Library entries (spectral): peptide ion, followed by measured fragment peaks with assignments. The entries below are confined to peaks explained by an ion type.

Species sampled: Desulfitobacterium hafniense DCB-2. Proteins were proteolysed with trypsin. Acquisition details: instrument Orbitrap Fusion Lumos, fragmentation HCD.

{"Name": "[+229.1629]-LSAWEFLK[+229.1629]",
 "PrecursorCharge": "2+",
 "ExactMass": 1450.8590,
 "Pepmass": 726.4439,
 "moz": [120.0820, 159.0930, 230.1721, 258.1261, 315.2621, 316.1318, 343.2574, 345.1592, 376.2792, 402.2956, 412.2802, 430.2903, 463.2014, 473.3326, 474.2019, 483.3185, 489.3639, 501.3282, 636.4339, 659.4127, 687.4074, 717.4354, 747.4666, 765.4771, 788.4558, 816.4512, 935.5245, 951.5560, 963.5200, 1022.5941, 1048.6085, 1076.6046, 1091.6178, 1109.6262],
 "RelativeIntensity": [39, 89, 999, 23, 271, 62, 265, 33, 346, 62, 26, 314, 41, 133, 67, 29, 179, 321, 282, 130, 215, 73, 63, 228, 95, 500, 67, 199, 281, 123, 52, 152, 26, 232],
 "ann": ["Imm-F", "Imm-W", "whole tag", "internal-AW", "a(1)+", "internal-WE", "b(1)+", "internal-SAW", "y(1)+", "a(2)+", "b(2)-H2O+", "b(2)+", "internal-WEF", "a(3)+", "internal-SAWE", "b(3)-H2O+", "y(2)+", "b(3)+", "y(3)+", "a(4)+", "b(4)+", "prec-H2O++", "y(4)-H2O+", "y(4)+", "a(5)+", "b(5)+", "a(6)+", "y(5)+", "b(6)+", "y(6)+", "a(7)+", "b(7)+", "y(7)-H2O+", "y(7)+"]}
Assignment confidence: secure, 99%